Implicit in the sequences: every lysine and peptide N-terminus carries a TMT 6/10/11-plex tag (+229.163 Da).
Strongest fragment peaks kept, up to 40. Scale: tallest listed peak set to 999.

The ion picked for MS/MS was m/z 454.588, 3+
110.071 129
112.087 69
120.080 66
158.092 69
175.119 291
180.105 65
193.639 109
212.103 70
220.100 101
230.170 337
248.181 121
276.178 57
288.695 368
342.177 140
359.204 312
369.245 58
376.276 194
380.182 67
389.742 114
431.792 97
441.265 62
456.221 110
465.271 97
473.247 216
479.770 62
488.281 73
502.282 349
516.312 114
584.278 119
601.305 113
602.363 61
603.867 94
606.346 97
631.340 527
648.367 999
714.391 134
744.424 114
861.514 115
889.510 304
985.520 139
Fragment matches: 175.119 y1 | 359.204 y3 | 180.105 y3^2 | 473.247 y4 | 601.305 y5 | 714.391 y6 | 193.639 b1^2 | 648.367 b3 | 889.510 b5 | 502.282 b6^2 | 158.092 y1-NH3 | 342.177 y3-NH3 | 456.221 y4-NH3 | 584.278 y5-NH3 | 516.312 b2-NH3 | 631.340 b3-NH3 | 744.424 b4-NH3 | 861.514 a5 | 212.103 int. NP | 112.087 Imm-R-NH3 | 120.080 Imm-F | 230.170 tag ion
Match: RFDLQNPSR
Confidence: near certain
PTMs: only the fixed ones
Elemental formula: C56[13C]4H97N18[15N]O17
Monoisotopic mass: 1360.7414 Da
Matched intensity: 70%
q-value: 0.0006
From protein: SWI/SNF related BAF chromatin remodeling complex subunit C1 (SMARCC1, A0A8C0P6B2)
Species: Canis lupus
Precursor neutral mass: 1360.742 Da

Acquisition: The sample material stems from Canis lupus familiaris. Recorded for this sample: strain: MDCK-II. Peptides were produced with trypsin as the protease. The data come from Orbitrap Fusion Lumos.